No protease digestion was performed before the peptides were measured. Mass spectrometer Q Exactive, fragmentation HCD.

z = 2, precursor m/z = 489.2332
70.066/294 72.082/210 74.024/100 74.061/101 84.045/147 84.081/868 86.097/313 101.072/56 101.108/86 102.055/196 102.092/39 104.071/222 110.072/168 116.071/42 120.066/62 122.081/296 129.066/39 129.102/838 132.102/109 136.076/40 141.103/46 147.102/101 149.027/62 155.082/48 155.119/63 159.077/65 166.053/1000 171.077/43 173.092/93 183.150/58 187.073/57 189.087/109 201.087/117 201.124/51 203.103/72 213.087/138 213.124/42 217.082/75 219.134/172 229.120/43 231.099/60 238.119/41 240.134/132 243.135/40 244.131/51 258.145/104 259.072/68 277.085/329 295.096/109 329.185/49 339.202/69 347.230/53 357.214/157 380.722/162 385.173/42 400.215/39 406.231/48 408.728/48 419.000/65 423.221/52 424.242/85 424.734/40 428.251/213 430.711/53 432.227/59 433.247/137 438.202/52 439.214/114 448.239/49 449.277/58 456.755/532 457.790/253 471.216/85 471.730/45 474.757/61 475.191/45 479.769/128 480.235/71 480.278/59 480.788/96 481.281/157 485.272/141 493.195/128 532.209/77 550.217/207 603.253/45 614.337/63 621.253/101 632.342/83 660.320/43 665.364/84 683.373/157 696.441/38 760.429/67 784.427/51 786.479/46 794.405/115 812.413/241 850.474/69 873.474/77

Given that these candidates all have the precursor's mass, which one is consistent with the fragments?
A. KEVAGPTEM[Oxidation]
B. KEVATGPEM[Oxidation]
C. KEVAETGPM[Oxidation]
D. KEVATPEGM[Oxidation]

A - KEVAGPTEM[Oxidation].

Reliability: confident
Fragment assignments:
166.05,y1
84.08,imm. K-NH3
277.09,y2-H2O
70.07,imm. P
812.41,b8
428.25,b4
72.08,imm. V
550.22,y5
102.06,imm. E
357.21,b3
683.37,b7
84.05,imm. E-H2O
485.27,b5
240.13,b2-H2O
493.20,y4
794.41,b8-H2O
295.10,y2
258.15,b2
74.06,imm. T
621.25,y6
101.11,a1
665.36,b7-H2O
532.21,y5-H2O
480.24,parent-H2O²⁺
339.20,b3-H2O
231.10,y2-CH4SO
475.19,y4-H2O
385.17,internal GPTE